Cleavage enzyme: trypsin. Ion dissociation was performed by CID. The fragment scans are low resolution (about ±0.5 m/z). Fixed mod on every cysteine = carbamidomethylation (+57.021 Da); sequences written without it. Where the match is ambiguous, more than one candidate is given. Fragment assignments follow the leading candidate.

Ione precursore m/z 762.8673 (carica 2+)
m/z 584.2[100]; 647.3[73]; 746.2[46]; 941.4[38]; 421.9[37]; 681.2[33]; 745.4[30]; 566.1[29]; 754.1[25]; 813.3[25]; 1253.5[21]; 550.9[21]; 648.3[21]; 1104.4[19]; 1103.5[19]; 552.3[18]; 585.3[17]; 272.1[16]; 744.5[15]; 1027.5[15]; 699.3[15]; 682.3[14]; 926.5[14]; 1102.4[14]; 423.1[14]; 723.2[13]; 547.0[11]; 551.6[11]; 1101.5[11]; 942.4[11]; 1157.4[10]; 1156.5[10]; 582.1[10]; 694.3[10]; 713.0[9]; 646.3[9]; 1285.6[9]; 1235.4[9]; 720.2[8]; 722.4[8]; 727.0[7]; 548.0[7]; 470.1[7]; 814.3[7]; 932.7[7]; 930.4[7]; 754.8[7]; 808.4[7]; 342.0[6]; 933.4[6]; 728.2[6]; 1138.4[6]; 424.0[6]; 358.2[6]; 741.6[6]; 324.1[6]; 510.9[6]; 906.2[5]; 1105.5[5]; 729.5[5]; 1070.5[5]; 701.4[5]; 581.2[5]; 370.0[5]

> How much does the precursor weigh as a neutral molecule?
With 1.00728 as the proton mass, (m/z − 1.00728) × 2 = 1523.720 Da.

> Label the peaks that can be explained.
y2 (272.1), b6-H2O (581.2), y5 (584.2), y5+i (585.3), y6-H2O (681.2), y6-H2O+i (682.3), b7-H2O (694.3), y6 (699.3), precursor-H2O²⁺ (754.1), b8-H2O (808.4), y7 (813.3), y7+i (814.3), y8 (926.5), b9 (941.4), b9+i (942.4), y9 (1027.5), y10-H2O (1138.4), y10 (1156.5), b12 (1253.5), y11 (1285.6)

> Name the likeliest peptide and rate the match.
{"PAAEETINDPTNPR": 0.99}

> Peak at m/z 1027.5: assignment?
The peak at m/z 1027.5 comes from y9, that is, the last 9 residues (TINDPTNPR), charge 1+.